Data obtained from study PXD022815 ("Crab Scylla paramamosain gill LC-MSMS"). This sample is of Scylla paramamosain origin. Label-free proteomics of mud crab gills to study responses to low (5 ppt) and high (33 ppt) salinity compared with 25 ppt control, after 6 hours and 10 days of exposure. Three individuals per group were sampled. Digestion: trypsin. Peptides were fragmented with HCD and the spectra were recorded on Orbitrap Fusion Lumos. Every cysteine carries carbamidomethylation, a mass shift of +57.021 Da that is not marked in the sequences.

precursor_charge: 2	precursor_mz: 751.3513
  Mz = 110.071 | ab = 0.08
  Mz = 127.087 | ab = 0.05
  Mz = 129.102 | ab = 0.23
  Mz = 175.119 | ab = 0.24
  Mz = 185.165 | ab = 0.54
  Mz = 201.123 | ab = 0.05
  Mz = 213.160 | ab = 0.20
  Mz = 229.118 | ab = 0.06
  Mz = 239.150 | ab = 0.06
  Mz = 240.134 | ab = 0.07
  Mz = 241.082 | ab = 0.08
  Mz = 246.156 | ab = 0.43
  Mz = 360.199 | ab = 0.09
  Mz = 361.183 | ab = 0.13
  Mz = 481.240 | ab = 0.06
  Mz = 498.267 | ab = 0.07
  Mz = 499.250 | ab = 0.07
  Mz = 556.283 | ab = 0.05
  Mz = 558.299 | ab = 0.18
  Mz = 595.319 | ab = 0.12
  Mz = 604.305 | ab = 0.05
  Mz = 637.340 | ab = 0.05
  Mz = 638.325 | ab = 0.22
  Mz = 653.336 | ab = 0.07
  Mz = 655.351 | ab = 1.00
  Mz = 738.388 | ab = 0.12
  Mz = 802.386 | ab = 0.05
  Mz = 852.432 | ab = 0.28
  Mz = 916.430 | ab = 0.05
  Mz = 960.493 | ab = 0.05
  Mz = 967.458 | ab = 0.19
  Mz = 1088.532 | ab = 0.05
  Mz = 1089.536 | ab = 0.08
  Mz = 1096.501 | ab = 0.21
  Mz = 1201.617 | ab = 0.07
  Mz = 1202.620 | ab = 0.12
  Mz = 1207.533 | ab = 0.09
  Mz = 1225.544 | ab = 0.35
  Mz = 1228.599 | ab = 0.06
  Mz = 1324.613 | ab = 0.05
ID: IVEEDNM[+15.9949]PPTGQR (very strong, 99%)
Cleavages seen: 7 of 12 | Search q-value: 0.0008 | From protein: RNA helicase (O3P69_019169, A0AAW0SWR5) | Measured neutral mass: 1500.688 Da | Stretches of unproven order: I1-V2, E3-D5, P9-T10, G11-Q12
Identified fragments:
  Mz = 110.071 | ab = 0.08 | ion = none
  Mz = 127.087 | ab = 0.05 | ion = none
  Mz = 129.102 | ab = 0.23 | ion = none
  Mz = 175.119 | ab = 0.24 | ion = y1
  Mz = 185.165 | ab = 0.54 | ion = a2
  Mz = 201.123 | ab = 0.05 | ion = internal VE-CO
  Mz = 213.160 | ab = 0.20 | ion = b2
  Mz = 229.118 | ab = 0.06 | ion = internal VE
  Mz = 239.150 | ab = 0.06 | ion = none
  Mz = 240.134 | ab = 0.07 | ion = none
  Mz = 241.082 | ab = 0.08 | ion = none
  Mz = 246.156 | ab = 0.43 | ion = none
  Mz = 360.199 | ab = 0.09 | ion = y3
  Mz = 361.183 | ab = 0.13 | ion = none
  Mz = 481.240 | ab = 0.06 | ion = internal PPTGQ
  Mz = 498.267 | ab = 0.07 | ion = none
  Mz = 499.250 | ab = 0.07 | ion = none
  Mz = 556.283 | ab = 0.05 | ion = none
  Mz = 558.299 | ab = 0.18 | ion = y5
  Mz = 595.319 | ab = 0.12 | ion = none
  Mz = 604.305 | ab = 0.05 | ion = none
  Mz = 637.340 | ab = 0.05 | ion = y6-H2O
  Mz = 638.325 | ab = 0.22 | ion = y6-NH3
  Mz = 653.336 | ab = 0.07 | ion = none
  Mz = 655.351 | ab = 1.00 | ion = y6
  Mz = 738.388 | ab = 0.12 | ion = y7-CH4SO
  Mz = 802.386 | ab = 0.05 | ion = y7
  Mz = 852.432 | ab = 0.28 | ion = y8-CH4SO
  Mz = 916.430 | ab = 0.05 | ion = y8
  Mz = 960.493 | ab = 0.05 | ion = none
  Mz = 967.458 | ab = 0.19 | ion = y9-CH4SO
  Mz = 1088.532 | ab = 0.05 | ion = none
  Mz = 1089.536 | ab = 0.08 | ion = none
  Mz = 1096.501 | ab = 0.21 | ion = y10-CH4SO
  Mz = 1201.617 | ab = 0.07 | ion = none
  Mz = 1202.620 | ab = 0.12 | ion = none
  Mz = 1207.533 | ab = 0.09 | ion = none
  Mz = 1225.544 | ab = 0.35 | ion = y11-CH4SO
  Mz = 1228.599 | ab = 0.06 | ion = none
  Mz = 1324.613 | ab = 0.05 | ion = y12-CH4SO